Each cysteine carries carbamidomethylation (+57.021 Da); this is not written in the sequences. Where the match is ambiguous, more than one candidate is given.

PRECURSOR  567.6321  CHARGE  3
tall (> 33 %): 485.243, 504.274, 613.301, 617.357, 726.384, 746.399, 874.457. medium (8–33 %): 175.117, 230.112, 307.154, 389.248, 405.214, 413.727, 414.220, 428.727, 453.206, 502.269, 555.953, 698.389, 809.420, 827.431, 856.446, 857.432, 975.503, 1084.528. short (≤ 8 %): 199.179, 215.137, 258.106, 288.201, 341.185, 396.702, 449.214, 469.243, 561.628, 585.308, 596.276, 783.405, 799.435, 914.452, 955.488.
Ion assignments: y1 = 175.117, y2 = 288.201, y3 = 389.248, y4 = 504.274, y5 = 617.357, y6 = 746.399, y7 = 874.457, y8 = 975.503, b4 = 485.243, b5 = 613.301, b5 2+ = 307.154, b6 = 726.384, b7 = 827.431, b7 2+ = 414.220, b8 = 955.488, b9 = 1084.528, y7-H2O = 856.446, y7-NH3 = 857.432, y7-H2O 2+ = 428.727, b5-NH3 = 596.276, b7-H2O = 809.420, b7-H2O 2+ = 405.214, b8-H2O 2+ = 469.243, a5 = 585.308, a6 = 698.389, a7 = 799.435, p-H2O 3+ = 561.628, LT internal = 215.137, TQ internal = 230.112, QE internal = 258.106
Best match: NRVDQLTQELDTLR, probability 0.99
Formula: C70H121N23O26; Calculated monoisotopic mass: 1699.8853 Da; Precursor error: -6.4 ppm; Intensity explained: 90%; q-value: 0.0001; Source protein: CCAAT/enhancer-binding protein epsilon (Cebpe, Q6PZD9); Residues: 248-261; Species: Mus musculus; Neutral mass: 1699.874 Da; Residues the ladder does not order: N1-D4

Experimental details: Organism: Mus musculus. Sample details: material: neutrophils; treatment: fMLP; bait GST-Rac1-G15A; extract: GST-Rac1-G15A pull-down, high-pH reversed-phase fractions. Digestion: trypsin. These are HCD spectra acquired on Orbitrap Fusion Lumos.